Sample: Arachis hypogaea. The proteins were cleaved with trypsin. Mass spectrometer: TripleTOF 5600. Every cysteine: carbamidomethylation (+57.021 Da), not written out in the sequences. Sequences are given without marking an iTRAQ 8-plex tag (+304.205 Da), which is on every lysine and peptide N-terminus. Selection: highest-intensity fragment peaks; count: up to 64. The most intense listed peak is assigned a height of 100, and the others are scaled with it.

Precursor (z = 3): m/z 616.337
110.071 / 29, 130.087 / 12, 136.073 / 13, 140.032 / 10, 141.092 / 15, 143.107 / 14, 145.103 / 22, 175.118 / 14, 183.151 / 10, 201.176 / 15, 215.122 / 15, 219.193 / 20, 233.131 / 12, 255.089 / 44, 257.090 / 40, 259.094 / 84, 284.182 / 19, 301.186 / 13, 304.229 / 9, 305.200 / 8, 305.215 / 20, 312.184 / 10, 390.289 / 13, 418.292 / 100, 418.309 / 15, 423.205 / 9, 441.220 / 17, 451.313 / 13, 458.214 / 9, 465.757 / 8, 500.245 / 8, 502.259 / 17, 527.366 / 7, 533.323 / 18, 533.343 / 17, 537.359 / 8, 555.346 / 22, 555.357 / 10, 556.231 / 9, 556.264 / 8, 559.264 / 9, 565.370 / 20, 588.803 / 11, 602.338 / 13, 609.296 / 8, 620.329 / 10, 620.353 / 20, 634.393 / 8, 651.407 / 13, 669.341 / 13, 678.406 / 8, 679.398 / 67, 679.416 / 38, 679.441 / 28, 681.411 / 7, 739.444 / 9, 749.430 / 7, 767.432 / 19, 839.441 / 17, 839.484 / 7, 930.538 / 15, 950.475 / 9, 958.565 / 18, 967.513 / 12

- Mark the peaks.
  175.118 [y1 +R]; 312.184 [y2 +H]; 441.220 [y3 +E]; 669.341 [y5 +ID]; 839.441 [y7 +GL]; 967.513 [y8 +Q]; 418.292 [b1 +I]; 533.323 [b2 +D]; 620.353 [b3 +S]; 767.432 [b4 +F]; 423.205 [y3-H2O]; 950.475 [y8-NH3]; 602.338 [b3-H2O]; 110.071 [imm. H]; 305.215 [whole tag]

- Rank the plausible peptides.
  IDSFLQGLIDEHR
Confidence in the match: firm, 99%